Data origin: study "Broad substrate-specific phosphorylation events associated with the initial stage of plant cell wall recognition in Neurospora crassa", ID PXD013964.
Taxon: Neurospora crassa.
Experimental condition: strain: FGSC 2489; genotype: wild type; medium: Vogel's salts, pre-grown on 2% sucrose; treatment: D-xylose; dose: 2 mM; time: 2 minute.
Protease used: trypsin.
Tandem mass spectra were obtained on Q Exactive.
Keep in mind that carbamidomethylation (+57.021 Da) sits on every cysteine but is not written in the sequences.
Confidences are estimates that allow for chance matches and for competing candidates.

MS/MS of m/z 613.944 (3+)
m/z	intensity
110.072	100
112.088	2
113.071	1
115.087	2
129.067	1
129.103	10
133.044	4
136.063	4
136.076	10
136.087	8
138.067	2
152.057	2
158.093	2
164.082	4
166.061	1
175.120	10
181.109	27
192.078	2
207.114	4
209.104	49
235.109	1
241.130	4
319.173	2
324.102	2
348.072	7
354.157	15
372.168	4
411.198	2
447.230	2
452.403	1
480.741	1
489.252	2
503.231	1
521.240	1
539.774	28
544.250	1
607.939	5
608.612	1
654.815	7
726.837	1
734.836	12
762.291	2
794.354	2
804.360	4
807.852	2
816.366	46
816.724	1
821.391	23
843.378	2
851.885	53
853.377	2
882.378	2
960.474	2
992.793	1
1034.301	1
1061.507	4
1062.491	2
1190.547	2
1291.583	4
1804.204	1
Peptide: HAYCTETRPYNQGSR
Est. probability: 99%
PTMs: only the fixed ones
Calculated monoisotopic mass: 1838.8118 Da
Intensity explained: 86%
Backbone bonds with an ion: 10 of 14
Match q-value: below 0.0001
Protein: Methylthioribose-1-phosphate isomerase (mri-1, Q7S4G7)
Organism: Neurospora crassa
Precursor neutral mass: 1838.810 Da
Residues the ladder does not order: T5-E6, P9-N11, G13-S14
Matched peaks:
m/z 175.120: y1
m/z 319.173: y3
m/z 447.230: y4
m/z 821.391: y7
m/z 411.198: y7++
m/z 489.252: y8++
m/z 539.774: y9++
m/z 654.815: y11++
m/z 734.836: y12++
m/z 816.366: y13++
m/z 851.885: y14++
m/z 209.104: b2
m/z 372.168: b3
m/z 762.291: b6
m/z 158.093: y1-NH3
m/z 544.250: y5-NH3
m/z 804.360: y7-NH3
m/z 960.474: y8-NH3
m/z 480.741: y8-NH3++
m/z 1061.507: y9-NH3
m/z 1190.547: y10-NH3
m/z 807.852: y13-NH3++
m/z 843.378: y14-NH3++
m/z 354.157: b3-H2O
m/z 181.109: a2
m/z 607.939: precursor-H2O+++
m/z 207.114: internal AY-CO
m/z 235.109: internal AY
m/z 324.102: internal YC
m/z 110.072: H immonium
m/z 112.088: R-NH3 immonium
m/z 133.044: C(cam) immonium
m/z 136.076: Y immonium